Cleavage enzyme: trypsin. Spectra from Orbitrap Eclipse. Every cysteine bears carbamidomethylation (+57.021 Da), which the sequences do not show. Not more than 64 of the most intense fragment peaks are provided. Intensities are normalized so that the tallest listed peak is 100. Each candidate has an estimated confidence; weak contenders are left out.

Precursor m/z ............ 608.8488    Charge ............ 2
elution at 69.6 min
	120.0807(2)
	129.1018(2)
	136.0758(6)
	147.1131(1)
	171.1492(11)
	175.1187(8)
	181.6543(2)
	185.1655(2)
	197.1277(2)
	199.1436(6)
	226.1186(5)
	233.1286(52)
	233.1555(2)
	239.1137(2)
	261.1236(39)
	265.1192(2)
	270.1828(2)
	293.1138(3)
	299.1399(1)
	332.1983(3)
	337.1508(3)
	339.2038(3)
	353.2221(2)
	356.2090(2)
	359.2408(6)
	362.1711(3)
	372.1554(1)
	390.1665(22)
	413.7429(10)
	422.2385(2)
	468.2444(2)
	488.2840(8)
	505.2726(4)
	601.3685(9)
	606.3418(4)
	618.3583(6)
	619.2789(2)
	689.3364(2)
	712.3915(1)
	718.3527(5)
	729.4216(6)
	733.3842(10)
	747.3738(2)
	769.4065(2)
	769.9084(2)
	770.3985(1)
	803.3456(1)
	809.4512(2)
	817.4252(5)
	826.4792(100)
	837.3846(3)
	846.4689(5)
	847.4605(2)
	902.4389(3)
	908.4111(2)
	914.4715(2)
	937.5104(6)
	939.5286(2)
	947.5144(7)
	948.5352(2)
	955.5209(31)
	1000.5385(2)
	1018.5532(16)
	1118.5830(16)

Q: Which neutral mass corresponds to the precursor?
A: Multiplying (m/z − 1.00728) by 2 gives a neutral mass of 1215.683 Da.

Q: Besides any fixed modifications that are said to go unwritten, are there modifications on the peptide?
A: Modifications to report: none.

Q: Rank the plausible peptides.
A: {"VVATIDIGSSVR": 0.99}

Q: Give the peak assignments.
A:
m/z 171.1492: a2
m/z 175.1187: y1
m/z 199.1436: b2
m/z 270.1828: b3
m/z 353.2221: b4-H2O
m/z 505.2726: y5
m/z 618.3583: y6
m/z 733.3842: y7
m/z 846.4689: y8
m/z 947.5144: y9
m/z 1000.5385: y10-H2O
m/z 1018.5532: y10

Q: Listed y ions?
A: y1, y5, y6, y7, y8, y9 and y10.